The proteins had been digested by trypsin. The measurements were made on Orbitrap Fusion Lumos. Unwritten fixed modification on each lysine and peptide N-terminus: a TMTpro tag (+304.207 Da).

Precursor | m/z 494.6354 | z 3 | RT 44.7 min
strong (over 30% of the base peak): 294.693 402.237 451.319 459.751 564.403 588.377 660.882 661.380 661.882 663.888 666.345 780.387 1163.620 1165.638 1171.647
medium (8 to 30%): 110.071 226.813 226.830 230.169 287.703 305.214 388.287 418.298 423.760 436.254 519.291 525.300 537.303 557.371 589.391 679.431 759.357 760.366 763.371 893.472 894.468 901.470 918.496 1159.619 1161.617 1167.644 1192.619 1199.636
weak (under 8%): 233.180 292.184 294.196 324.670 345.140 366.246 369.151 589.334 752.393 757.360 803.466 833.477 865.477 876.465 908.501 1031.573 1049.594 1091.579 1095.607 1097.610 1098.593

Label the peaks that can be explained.
y1 451.319 | y2 564.403 | y3 679.431 | y5 908.501 | b1 418.298 | b2++ 287.703 | b4 803.466 | b4++ 402.237 | b5 918.496 | b5++ 459.751 | b6 1031.573 | b2-NH3 557.371 | b5-NH3 901.470 | intact tag 305.214

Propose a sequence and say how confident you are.
LRNDDIK
Confidence: very strong, 98%

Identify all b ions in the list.
b1, b2, b4, b5 and b6.

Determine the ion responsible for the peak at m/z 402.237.
m/z 402.237 corresponds to b4++, i.e. the first 4 residues (LRND), charge 2+.

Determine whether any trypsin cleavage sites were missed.
1, on the C-terminal side of R2.